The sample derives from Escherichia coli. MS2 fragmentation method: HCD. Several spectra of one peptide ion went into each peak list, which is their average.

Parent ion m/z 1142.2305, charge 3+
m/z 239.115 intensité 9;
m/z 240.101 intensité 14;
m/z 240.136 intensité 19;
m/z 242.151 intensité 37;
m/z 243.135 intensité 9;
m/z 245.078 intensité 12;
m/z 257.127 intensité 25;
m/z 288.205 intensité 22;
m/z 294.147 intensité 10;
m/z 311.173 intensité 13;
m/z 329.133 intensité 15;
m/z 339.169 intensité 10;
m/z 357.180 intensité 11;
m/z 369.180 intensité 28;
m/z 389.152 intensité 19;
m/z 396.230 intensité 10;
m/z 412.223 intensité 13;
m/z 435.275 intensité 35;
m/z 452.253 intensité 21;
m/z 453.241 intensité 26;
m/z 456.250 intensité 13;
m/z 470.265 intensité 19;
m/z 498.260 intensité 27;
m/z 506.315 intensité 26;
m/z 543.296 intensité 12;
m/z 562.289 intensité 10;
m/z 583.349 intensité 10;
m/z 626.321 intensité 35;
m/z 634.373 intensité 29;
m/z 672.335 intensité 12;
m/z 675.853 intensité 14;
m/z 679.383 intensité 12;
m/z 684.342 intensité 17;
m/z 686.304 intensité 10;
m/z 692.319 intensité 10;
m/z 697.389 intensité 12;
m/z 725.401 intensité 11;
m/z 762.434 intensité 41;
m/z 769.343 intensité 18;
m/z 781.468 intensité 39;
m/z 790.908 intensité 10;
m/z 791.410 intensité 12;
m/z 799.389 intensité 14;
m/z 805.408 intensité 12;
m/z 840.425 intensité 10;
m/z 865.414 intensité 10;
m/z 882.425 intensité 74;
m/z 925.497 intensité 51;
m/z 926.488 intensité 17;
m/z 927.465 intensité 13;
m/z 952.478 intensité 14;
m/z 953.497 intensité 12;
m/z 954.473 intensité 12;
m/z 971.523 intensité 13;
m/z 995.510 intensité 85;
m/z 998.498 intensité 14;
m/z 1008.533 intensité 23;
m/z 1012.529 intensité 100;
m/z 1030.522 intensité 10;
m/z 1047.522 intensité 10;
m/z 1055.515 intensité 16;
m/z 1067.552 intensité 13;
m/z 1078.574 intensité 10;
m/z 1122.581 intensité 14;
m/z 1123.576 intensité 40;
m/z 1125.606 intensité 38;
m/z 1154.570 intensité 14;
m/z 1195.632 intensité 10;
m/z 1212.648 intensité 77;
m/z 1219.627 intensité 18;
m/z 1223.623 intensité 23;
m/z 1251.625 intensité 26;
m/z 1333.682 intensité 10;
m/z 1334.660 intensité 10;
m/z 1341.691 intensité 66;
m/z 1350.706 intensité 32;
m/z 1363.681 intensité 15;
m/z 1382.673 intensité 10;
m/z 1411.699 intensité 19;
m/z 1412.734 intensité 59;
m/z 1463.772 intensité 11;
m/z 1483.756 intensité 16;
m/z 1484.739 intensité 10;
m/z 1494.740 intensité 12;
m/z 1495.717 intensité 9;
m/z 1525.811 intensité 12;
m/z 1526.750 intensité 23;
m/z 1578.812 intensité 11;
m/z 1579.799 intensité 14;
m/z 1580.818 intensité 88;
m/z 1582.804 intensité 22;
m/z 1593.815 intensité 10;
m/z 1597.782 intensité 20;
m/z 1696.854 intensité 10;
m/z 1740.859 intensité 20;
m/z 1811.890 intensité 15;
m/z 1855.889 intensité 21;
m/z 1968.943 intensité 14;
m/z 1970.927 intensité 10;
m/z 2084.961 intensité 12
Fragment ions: 1411.699 -> y12, 1526.750 -> y13 +N[Deamidated], 1597.782 -> y14 +A, 799.389 -> y14^2, 1696.854 -> y15 +V, 1811.890 -> y16 +D, 2084.961 -> y18 +C[Carbamidomethyl]I, 242.151 -> b2 +QI, 470.265 -> b4 +LD, 583.349 -> b5 +L, 1579.799 -> y14-18, 840.425 -> y15-17^2, 954.473 -> y17-17^2, 452.253 -> b4-18, 453.241 -> b4-17, 1223.623 -> b11-18, 1483.756 -> b13-17, 1484.739 -> b13-17+i
Suggested sequence: QILDLN[Deamidated]PALN[Deamidated]FVC[Carbamidomethyl]IDVAN[Deamidated]GYSEHFVQFVAK (0.90)
Formula: C157H234N36O48S
Theoretical neutral mass: 3423.6697 Da
Explained intensity: 15%
Bond coverage: 9 of 29
Protein's organism: Escherichia coli
Residues whose order the peaks leave open: Q1-I2, L3-D4, N6-V12, C13-I14, G19-K30